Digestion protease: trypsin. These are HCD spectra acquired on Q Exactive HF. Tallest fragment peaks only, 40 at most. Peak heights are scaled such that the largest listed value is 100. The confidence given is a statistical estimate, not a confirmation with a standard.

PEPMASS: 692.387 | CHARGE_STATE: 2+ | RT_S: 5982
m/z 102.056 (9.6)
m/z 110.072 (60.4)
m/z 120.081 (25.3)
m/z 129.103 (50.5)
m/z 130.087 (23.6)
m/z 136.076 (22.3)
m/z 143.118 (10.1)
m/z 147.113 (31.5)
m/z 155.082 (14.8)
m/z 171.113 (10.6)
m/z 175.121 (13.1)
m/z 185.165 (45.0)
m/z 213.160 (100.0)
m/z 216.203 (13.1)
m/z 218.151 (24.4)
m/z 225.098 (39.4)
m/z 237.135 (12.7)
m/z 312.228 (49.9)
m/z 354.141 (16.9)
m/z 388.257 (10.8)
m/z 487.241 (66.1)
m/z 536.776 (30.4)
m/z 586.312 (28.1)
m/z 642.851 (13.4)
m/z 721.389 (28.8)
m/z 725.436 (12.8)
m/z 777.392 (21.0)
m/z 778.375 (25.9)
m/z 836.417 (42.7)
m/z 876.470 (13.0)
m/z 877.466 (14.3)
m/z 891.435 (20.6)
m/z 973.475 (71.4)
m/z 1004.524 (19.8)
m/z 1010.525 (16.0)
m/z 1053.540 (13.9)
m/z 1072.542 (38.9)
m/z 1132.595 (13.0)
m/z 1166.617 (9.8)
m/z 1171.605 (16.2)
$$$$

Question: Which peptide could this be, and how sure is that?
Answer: VLVVHDGFEGLAK, probability 99%

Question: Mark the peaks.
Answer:
ion	m/z
b2	213.160
y9	973.475
y9^2	487.241
imm H	110.072
y1-18	129.103
b3	312.228
a2	185.165
y8	836.417
y10	1072.542
y1	147.113
y10^2	536.776
y7	721.389
y11^2	586.312
imm F	120.081
y2	218.151
y1-17	130.087
y11	1171.605
b10	1053.540
y12^2	642.851
internal VH	237.135
y4	388.257
internal GL	171.113
internal GL-28	143.118
b11	1166.617
imm E	102.056

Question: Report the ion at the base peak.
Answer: m/z 213.160: b2, the first 2 residues (VL), charge 1+.

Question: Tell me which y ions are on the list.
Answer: y1, y2, y4, y7, y8, y9, y10, y11 and y12.